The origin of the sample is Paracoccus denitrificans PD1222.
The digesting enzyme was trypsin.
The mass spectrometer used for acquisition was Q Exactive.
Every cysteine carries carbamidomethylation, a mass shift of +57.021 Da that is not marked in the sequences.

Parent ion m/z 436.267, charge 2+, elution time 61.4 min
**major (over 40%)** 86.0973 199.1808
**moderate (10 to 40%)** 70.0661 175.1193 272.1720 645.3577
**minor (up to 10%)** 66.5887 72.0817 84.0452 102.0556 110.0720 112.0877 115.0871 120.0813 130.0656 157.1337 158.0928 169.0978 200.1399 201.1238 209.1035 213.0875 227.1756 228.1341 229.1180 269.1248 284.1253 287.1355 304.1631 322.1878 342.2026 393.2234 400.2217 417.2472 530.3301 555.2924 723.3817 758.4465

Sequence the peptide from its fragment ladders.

Converting the precursor at m/z 436.267 (2+) to neutral mass gives 870.519 Da.

y ions in order from the C-terminus, measured from water plus a proton (19.018):
y1 175.1193: +156.1015 = R
y2 304.1631: +129.0438 = E
y3 417.2472: +113.0841 = L/I
y4 530.3301: +113.0829 = L/I
y5 645.3577: +115.0276 = D
y6 758.4465: +113.0888 = L/I
The whole peptide (MH+) lies 113.08 above the last y ion, matching L/I

From the N-terminus, the b series, with one proton (1.007) as its origin:
b2 227.1756: +226.1683 = maybe L/I + L/I
b3 342.2026: +115.0270 = D

This spectrum was matched to LIDLIER, which has a computed mass of 870.517 Da. The steps do not tell L from I, so the letters chosen there are not shown by the ladders.

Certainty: 99%
Peaks accounted for:
immonium E-H2O: 84.05
immonium L/I: 86.10
immonium E: 102.06
immonium R-NH3: 112.09
y1-NH3: 158.09
y1: 175.12
a2: 199.18
int. ID-CO: 201.12
b2: 227.18
int. ID: 229.12
y2-NH3: 287.14
y2: 304.16
b3: 342.20
y3-NH3: 400.22
y3: 417.25
y4: 530.33
y5: 645.36
y6: 758.45